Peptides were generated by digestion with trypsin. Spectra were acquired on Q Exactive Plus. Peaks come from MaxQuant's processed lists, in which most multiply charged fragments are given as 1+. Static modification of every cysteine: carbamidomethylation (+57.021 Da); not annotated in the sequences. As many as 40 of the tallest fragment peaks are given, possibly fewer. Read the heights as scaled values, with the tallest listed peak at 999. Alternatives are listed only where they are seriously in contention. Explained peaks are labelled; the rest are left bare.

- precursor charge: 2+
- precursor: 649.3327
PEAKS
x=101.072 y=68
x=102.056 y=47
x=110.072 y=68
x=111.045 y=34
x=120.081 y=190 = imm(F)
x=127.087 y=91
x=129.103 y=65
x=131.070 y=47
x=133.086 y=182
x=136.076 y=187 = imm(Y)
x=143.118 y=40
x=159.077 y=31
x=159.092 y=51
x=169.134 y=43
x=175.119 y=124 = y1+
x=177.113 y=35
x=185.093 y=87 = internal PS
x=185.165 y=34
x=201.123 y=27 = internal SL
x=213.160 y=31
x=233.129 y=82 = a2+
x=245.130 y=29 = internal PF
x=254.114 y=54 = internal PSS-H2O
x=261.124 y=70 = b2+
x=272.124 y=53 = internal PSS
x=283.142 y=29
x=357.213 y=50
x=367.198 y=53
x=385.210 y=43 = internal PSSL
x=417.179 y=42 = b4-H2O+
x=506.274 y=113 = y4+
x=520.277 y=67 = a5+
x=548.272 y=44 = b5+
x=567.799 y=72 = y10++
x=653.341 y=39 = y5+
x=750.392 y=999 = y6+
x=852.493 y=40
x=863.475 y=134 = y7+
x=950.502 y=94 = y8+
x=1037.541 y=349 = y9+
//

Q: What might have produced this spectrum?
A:
- YPSSLPFPFSR (99%)

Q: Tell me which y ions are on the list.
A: y1, y4, y5, y6, y7, y8, y9 and y10.

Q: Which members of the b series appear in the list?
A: b2 and b5.

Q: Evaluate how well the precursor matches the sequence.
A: Computed m/z 649.3324, giving +0.4 ppm error.

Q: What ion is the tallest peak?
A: m/z 750.392 is labelled y6+, which refers to the last 6 residues (PFPFSR), charge 1+.